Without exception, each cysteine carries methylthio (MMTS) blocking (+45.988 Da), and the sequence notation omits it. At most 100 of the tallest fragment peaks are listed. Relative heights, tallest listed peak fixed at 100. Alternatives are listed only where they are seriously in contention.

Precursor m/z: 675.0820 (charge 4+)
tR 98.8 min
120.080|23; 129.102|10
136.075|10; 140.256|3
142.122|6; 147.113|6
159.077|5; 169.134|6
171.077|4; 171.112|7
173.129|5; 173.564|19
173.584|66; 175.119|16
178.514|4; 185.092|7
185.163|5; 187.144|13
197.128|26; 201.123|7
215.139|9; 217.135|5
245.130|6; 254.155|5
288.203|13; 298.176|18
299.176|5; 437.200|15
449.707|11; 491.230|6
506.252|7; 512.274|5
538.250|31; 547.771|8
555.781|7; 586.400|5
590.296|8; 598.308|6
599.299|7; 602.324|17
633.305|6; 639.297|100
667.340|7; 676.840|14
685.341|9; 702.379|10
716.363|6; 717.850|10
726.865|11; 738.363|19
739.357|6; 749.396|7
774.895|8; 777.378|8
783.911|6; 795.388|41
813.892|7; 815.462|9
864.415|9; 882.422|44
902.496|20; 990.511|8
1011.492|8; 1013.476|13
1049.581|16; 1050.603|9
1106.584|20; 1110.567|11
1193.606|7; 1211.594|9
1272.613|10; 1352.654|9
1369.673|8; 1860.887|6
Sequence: LTTPTYGDLNHLVSATMSGVTTCLR, 0.90
Modified residues: only the fixed ones
Calculated mass: 2696.2972 Da
Error: +0.6 ppm
Order not shown by the fragments: L1-T2, T3-M17
Peak annotations: 136.075 [Y immonium] | 159.077 [internal SA] | 173.129 [internal VT-CO] | 175.119 [y(1)] | 187.144 [a(2)] | 197.128 [b(2)-H2O] | 201.123 [internal VT] | 215.139 [b(2)] | 288.203 [y(2)] | 298.176 [b(3)-H2O] | 437.200 [y(3)] | 538.250 [y(4)] | 639.297 [y(5)] | 716.363 [b(7)-H2O] | 738.363 [y(6)] | 777.378 [y(7)-H2O] | 795.388 [y(7)] | 864.415 [y(8)-H2O] | 882.422 [y(8)]

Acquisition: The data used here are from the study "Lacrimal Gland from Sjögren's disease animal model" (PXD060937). Sample origin: Mus musculus. Lacrimal glands lysed in 8 M urea buffer, sonicated; 200 µg protein digested with trypsin/Lys-C on S-Trap; nanoLC (C18, 120 min gradient) on Orbitrap Fusion, DDA top-20 HCD, label-free quantitation. Sample details: material: lacrimal gland; strain: NOR/LtJ (NOD-derived); health: Sjögren's disease model (dry eye); time: 38 weeks of age; extract: urea lysate, S-Trap tryptic digest. Proteolysis was carried out with trypsin. Peptides were fragmented with HCD and the spectra were recorded on Orbitrap Fusion ETD.